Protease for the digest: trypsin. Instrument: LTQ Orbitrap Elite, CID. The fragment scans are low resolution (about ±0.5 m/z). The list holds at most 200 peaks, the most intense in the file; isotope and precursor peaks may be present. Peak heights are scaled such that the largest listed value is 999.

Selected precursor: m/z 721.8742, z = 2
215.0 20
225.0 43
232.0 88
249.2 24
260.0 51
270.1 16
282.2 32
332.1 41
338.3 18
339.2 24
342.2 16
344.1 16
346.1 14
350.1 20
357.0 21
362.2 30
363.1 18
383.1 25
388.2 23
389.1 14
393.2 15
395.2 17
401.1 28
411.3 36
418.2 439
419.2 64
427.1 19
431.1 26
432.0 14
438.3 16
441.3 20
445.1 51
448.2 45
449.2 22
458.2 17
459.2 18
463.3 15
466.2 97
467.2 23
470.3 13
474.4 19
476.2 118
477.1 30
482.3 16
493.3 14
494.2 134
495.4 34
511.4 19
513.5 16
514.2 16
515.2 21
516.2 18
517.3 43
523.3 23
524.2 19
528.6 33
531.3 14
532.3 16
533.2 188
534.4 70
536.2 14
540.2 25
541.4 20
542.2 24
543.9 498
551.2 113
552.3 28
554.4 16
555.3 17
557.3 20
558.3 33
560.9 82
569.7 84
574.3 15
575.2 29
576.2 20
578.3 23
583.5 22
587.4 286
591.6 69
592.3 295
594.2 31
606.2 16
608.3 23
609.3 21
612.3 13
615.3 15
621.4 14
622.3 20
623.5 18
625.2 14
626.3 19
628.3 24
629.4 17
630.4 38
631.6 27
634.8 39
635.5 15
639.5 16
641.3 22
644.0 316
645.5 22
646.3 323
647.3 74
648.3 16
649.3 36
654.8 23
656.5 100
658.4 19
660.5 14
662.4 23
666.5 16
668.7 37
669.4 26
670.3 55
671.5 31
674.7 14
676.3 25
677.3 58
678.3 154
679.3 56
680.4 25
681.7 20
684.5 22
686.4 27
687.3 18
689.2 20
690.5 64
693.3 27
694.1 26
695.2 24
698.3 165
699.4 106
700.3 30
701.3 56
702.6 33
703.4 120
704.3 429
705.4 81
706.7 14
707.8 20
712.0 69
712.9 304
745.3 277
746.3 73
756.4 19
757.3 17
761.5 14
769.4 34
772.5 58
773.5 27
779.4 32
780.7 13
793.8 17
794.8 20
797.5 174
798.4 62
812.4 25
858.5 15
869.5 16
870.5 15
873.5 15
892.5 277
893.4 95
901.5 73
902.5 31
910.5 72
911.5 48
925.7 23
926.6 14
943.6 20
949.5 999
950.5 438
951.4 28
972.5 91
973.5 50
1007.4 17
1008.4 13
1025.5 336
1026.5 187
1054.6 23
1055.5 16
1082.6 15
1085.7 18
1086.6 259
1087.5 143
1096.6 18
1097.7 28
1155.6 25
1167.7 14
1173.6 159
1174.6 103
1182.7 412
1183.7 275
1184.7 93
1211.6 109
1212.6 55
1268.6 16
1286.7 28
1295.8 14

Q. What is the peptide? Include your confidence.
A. GVLSHGFVLDGEGR (prob. 0.99)

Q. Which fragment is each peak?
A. 949.5 -> y9, 543.9 -> y10++, 418.2 -> y4, 950.5 -> y9 isotope, 1025.5 -> b10, 646.3 -> y6, 644.0 -> y12++, 712.9 -> p-H2O++, 587.4 -> y11++, 745.3 -> y7, 892.5 -> y8, 1086.6 -> y10, 533.2 -> y5, 1026.5 -> b10 isotope, 797.5 -> b8, 698.3 -> b7, 1173.6 -> y11, 1087.5 -> y10 isotope, 494.2 -> b5, 476.2 -> b5-H2O, 551.2 -> b6, 1211.6 -> b12, 1174.6 -> y11 isotope, 466.2 -> a5 or y9-H2O++, 893.4 -> y8 isotope, 232.0 -> y2, 647.3 -> y6 isotope, 746.3 -> y7 isotope, 910.5 -> b9, 534.4 -> y5 isotope, 419.2 -> y4 isotope, 798.4 -> b8 isotope, 1212.6 -> b12 isotope, 911.5 -> b9 isotope, 495.4 -> b5 isotope, 779.4 -> b8-H2O, 477.1 -> b5-H2O isotope, 552.3 -> b6 isotope, 1286.7 -> y12, 401.1 -> y4-NH3, 1155.6 -> y11-H2O, 339.2 -> b4-H2O, 628.3 -> y6-H2O, 523.3 -> a6, 515.2 -> y5-H2O

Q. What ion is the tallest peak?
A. m/z 949.5 = y9; the last 9 residues (GFVLDGEGR), charge 1+.